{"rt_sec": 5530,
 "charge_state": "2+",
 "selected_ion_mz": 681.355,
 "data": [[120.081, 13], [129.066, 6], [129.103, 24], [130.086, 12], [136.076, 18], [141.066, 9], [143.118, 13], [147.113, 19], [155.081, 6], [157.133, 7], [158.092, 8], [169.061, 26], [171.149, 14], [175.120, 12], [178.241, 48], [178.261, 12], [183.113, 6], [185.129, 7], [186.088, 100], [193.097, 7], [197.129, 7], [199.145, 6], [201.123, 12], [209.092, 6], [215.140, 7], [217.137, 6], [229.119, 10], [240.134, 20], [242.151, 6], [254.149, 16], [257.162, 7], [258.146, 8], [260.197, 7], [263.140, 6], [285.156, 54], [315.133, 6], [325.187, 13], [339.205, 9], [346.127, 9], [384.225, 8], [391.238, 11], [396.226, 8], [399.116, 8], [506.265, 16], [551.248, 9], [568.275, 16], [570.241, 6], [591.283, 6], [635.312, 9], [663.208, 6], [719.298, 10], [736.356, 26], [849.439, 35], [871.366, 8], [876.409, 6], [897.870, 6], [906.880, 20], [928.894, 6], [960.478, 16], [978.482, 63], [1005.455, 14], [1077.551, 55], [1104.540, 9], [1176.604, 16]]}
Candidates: {"ANVVELTEDMIK": 0.99}
Formula: C58H100N14O21S
Share of listed intensity explained: 58%
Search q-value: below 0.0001
Protein: Recombinase family protein (MOOR_16770, A0A1J5JGT5)
Protein's organism: Neomoorella thermoacetica
Neutral mass: 1360.695 Da
Residues whose order the peaks leave open: A1-N2
Ions assigned:
mz,ion
147.113,y1
260.197,y2
391.238,y3
506.265,y4
635.312,y5
736.356,y6
849.439,y7
978.482,y8
1077.551,y9
186.088,b2
285.156,b3
384.225,b4
129.103,y1-H2O
130.086,y1-NH3
960.478,y8-H2O
169.061,b2-NH3
158.092,a2
257.162,a3
171.149,int(VV-CO)
197.129,int(LT-H2O)
199.145,int(VV)
201.123,int(VE-CO)
215.140,int(LT)
229.119,int(VE)
346.127,int(TED)

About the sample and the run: Derived from Moorella thermoacetica ATCC 39073. Sample conditions: strain: ATCC 39073. Cleavage enzyme: trypsin. Fragmentation: HCD; instrument: Orbitrap Fusion Lumos.